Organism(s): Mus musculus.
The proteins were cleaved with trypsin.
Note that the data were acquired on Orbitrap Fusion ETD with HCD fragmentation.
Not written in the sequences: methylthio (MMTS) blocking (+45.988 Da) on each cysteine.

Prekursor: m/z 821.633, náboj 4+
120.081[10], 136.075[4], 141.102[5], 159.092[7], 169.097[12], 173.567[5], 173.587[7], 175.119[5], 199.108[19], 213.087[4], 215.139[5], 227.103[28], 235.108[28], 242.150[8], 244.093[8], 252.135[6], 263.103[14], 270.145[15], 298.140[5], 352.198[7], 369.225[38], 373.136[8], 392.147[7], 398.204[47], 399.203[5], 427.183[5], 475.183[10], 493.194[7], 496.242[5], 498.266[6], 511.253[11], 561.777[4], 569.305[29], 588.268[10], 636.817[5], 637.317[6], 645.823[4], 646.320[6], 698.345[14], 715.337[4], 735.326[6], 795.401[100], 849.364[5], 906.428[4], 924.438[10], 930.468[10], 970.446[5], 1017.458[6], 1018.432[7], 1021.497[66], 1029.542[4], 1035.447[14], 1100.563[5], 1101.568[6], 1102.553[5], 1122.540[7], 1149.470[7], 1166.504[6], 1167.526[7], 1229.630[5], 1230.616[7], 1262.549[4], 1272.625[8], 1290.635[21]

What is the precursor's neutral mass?
Subtract 1.00728 from the m/z and multiply the result by 4: 3282.503 Da.

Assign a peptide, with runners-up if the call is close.
DFETLENWMLQTLNEEPATPEPEAEPPR
How sure: near certain, 99%

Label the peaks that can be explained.
175.119 -> y1 | 369.225 -> y3 | 498.266 -> y4 | 569.305 -> y5 | 698.345 -> y6 | 795.401 -> y7 | 398.204 -> y7++ | 924.438 -> y8 | 1021.497 -> y9 | 511.253 -> y9++ | 1122.540 -> y10 | 561.777 -> y10++ | 1290.635 -> y12 | 645.823 -> y12++ | 263.103 -> b2 | 392.147 -> b3 | 493.194 -> b4 | 735.326 -> b6 | 849.364 -> b7 | 1035.447 -> b8 | 352.198 -> y3-NH3 | 906.428 -> y8-H2O | 1272.625 -> y12-H2O | 636.817 -> y12-H2O++ | 475.183 -> b4-H2O | 588.268 -> b5-H2O | 1149.470 -> b9-NH3 | 1262.549 -> b10-NH3 | 235.108 -> a2 | 141.102 -> PA-CO internal | 169.097 -> PA internal | 199.108 -> TP internal | 215.139 -> TL internal | 227.103 -> EP internal | 242.150 -> LQ internal | 244.093 -> EN internal | 252.135 -> PAT-H2O internal | 270.145 -> PAT internal | 298.140 -> EPA internal | 373.136 -> NEE internal | 427.183 -> EEPA internal | 496.242 -> PATPE internal | 120.081 -> imm F | 159.092 -> imm W | 637.317 -> y12-H2O++ isotope | 646.320 -> y12++ isotope